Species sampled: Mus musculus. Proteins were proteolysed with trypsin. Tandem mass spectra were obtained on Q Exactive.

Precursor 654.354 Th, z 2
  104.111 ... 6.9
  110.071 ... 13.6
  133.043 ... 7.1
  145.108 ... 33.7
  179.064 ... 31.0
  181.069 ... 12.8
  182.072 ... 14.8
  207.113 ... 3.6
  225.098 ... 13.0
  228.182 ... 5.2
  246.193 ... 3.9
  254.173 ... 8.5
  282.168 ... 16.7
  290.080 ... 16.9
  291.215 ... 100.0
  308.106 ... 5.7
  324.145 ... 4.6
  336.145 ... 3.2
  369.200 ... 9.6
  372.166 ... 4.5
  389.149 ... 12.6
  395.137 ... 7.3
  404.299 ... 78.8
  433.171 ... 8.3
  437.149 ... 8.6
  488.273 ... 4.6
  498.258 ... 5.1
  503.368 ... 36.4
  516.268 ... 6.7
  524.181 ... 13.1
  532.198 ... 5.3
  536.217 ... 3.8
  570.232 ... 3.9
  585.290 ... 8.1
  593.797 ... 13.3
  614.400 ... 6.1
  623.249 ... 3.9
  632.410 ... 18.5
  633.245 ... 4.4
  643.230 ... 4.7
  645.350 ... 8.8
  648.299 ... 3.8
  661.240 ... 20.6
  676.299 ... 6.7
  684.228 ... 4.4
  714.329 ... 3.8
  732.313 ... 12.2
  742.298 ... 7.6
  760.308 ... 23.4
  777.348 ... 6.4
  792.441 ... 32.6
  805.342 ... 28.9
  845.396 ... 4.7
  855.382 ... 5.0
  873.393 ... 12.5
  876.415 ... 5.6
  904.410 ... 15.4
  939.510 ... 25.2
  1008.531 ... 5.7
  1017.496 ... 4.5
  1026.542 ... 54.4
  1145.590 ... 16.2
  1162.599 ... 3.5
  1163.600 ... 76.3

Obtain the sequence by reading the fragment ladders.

Precursor (2+) at m/z 654.354: neutral mass 1306.693 Da.

From a start of water plus a proton (19.018), the y ions read from the C-terminal end:
y1 291.215: +272.197 = K(+144.10)
y2 404.299: +113.084 = L/I
y3 503.368: +99.069 = V
y4 632.410: +129.042 = E
y5 792.441: +160.031 = C(+57.02)
y6 939.510: +147.069 = F
y7 1026.542: +87.032 = S
Difference between MH+ and the last y ion: 281.16 = H with the terminal +144.10

b series from the N-terminal end, starting value H+ (1.007):
b1 282.168: +281.161 = H with the terminal +144.10
b2 369.200: +87.032 = S
b3 516.268: +147.068 = F
b4 676.299: +160.031 = C(+57.02)
b5 805.342: +129.043 = E
b6 904.410: +99.068 = V
b7 1017.496: +113.086 = L/I
From the last b ion up to MH+ less water: 272.19 = K(+144.10)

[iTRAQ4plex]-HSFC[Carbamidomethyl]EVLK[iTRAQ4plex] is the matched peptide, and its calculated mass is 1306.695 Da. Telling L from I takes more than these masses.

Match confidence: 99%
Peak identities:
- immonium H, 110.07
- immonium C(cam), 133.04
- whole tag, 145.11
- a1, 254.17
- b1, 282.17
- int(C[Carbamidomethyl]E), 290.08
- y1, 291.22
- int(FC[Carbamidomethyl]), 308.11
- b2, 369.20
- int(C[Carbamidomethyl]EV), 389.15
- int(SFC[Carbamidomethyl]), 395.14
- y2, 404.30
- int(FC[Carbamidomethyl]E), 437.15
- a3, 488.27
- b3-H2O, 498.26
- y3, 503.37
- b3, 516.27
- int(SFC[Carbamidomethyl]E), 524.18
- int(FC[Carbamidomethyl]EV), 536.22
- y4-H2O, 614.40
- y4, 632.41
- prec-H2O 2+, 645.35
- b4, 676.30
- a5, 777.35
- y5, 792.44
- b5, 805.34
- a6, 876.42
- b6, 904.41
- y6, 939.51
- y7-H2O, 1008.53
- b7, 1017.50
- y7, 1026.54